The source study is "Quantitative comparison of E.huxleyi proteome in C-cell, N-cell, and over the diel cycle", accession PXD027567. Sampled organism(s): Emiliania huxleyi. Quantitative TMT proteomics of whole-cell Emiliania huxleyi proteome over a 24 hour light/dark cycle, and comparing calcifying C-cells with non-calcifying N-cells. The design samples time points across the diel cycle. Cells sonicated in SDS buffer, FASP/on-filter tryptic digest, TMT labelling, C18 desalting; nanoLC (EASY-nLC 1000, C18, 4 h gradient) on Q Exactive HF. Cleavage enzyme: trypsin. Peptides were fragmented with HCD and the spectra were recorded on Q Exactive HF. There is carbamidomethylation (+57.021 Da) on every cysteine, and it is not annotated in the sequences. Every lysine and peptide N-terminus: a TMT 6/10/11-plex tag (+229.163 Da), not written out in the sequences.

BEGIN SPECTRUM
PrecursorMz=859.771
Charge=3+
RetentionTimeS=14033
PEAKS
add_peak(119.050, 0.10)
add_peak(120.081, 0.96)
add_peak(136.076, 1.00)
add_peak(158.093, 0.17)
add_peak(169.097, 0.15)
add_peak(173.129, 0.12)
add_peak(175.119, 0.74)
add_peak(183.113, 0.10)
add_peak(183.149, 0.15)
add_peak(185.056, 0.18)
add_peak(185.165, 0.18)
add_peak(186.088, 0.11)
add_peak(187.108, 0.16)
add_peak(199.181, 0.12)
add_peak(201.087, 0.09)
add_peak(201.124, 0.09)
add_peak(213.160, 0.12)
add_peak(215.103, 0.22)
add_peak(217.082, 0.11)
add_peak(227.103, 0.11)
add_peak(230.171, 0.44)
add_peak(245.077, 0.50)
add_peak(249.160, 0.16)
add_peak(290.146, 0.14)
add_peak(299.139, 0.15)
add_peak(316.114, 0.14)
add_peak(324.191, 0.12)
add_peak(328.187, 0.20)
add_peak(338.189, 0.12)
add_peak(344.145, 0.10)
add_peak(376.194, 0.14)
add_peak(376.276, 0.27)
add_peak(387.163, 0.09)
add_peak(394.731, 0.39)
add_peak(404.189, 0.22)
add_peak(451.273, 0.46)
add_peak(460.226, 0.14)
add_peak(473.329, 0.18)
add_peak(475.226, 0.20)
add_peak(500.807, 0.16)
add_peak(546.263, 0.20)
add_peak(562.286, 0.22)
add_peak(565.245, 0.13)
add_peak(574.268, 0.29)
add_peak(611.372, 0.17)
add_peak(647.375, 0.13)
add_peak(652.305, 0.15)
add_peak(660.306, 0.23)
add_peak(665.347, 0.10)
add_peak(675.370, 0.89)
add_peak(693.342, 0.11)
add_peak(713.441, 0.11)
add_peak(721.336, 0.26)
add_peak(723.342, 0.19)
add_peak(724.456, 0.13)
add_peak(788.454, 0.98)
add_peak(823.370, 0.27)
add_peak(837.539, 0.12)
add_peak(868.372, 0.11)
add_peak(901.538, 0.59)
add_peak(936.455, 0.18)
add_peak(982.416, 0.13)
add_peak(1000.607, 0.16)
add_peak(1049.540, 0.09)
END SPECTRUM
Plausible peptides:
1) AM(+15.99)GGILLVDEAYYLYNAANDR (confidence 99%)
Modifications: oxidation on M2 | Chemical formula: C112[13C]4H178N27[15N]O36S | Calculated mass: 2576.2784 Da | Explained intensity: 60% | Bond coverage: 13 of 20 | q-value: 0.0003 | Residues whose order the peaks leave open: A1-G4, D9-Y13
Assignments:
136.076: imm(Y)
158.093: y1-NH3
175.119: y1
185.165: LV-CO internal
186.088: NA internal
187.108: VD-CO internal
201.087: EA internal
213.160: LV internal
215.103: VD internal
217.082: DE-CO internal
230.171: tag ion
245.077: DE internal
290.146: y2
316.114: DEA internal
328.187: LVD internal
344.145: VDE internal
387.163: y3-NH3
404.189: y3
475.226: y4
546.263: y5
562.286: b4
611.372: b5-CH4SO
647.375: a5
660.306: y6
675.370: b5
724.456: b6-CH4SO
788.454: b6
823.370: y7
837.539: b7-CH4SO
901.538: b7
936.455: y8
1000.607: b8